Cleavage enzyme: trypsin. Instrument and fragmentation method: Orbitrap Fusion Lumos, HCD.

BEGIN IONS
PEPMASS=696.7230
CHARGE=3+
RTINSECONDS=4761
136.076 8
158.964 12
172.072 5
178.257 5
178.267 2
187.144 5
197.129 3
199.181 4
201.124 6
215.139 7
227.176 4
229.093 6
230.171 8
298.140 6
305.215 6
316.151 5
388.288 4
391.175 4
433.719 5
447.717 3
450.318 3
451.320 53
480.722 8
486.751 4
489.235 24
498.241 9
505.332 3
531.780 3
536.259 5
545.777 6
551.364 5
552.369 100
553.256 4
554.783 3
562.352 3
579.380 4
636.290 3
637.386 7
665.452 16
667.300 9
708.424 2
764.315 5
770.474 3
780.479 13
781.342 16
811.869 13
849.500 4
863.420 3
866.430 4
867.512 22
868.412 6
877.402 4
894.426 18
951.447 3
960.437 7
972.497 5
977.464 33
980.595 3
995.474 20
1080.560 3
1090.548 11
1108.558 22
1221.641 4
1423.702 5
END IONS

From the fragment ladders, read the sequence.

Precursor record: m/z 696.7230 | charge 3+ | neutral mass 2087.147 Da.

y series, read from the C-terminus, beginning at water plus a proton (19.018):
y1 451.320: +432.302 = K(+304.21)
y2 552.369: +101.049 = T
y3 665.452: +113.083 = L/I
y4 780.479: +115.027 = D
y5 867.512: +87.033 = S
y6 980.595: +113.083 = L/I
From the final y ion to the whole peptide (MH+): 1107.56 = a gap, left open

b ions read from the N-terminal end; the starting point is a proton (1.007):
b2 172.072: +171.065 = a gap that fits G + N (order open)
b3 229.093: +57.021 = G
b? 536.259: +307.166 = a gap, left open
b? 667.300: +131.041 = M
b? 781.342: +114.042 = N
b? 894.426: +113.084 = L/I
b? 995.474: +101.048 = T
b? 1108.558: +113.084 = L/I
b? 1221.641: +113.083 = L/I
b? 1423.702: +202.061 = a gap that fits A + M, or D + S (order open)
(MH+ - H2O) less the final b ion: 646.44 = a gap, left open

These singly charged ions give only part of the sequence: (171.065 Da)G(307.166 Da)MNLTLLSDLTK(tmtpro). Leu and Ile weigh the same, so both are written L.

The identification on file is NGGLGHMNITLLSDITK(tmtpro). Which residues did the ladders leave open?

- NG: calculated 171.064, observed 171.065
- LGH: calculated 307.164, observed 307.166
The whole peptide comes to 2087.137 Da, against 2087.147 measured.

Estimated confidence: confident
Matched peaks: 172.072 = b2; 187.144 = internal IT-CO; 197.129 = internal IT-H2O; 199.181 = internal LL-CO; 201.124 = internal LS; 215.139 = internal IT; 227.176 = internal LL; 229.093 = b3; 298.140 = internal LSD-H2O; 305.215 = tag ion; 316.151 = internal LSD; 391.175 = b8^2+; 447.717 = b9^2+; 451.320 = y1; 489.235 = b10-H2O^2+; 498.241 = b10^2+; 536.259 = b6; 545.777 = b11-H2O^2+; 552.369 = y2; 554.783 = b11^2+; 665.452 = y3; 667.300 = b7; 764.315 = b8-NH3; 780.479 = y4; 781.342 = b8; 849.500 = y5-H2O; 866.430 = a9; 867.512 = y5; 877.402 = b9-NH3; 894.426 = b9; 977.464 = b10-H2O; 980.595 = y6; 995.474 = b10; 1080.560 = a11; 1090.548 = b11-H2O; 1108.558 = b11; 1221.641 = b12; 1423.702 = b14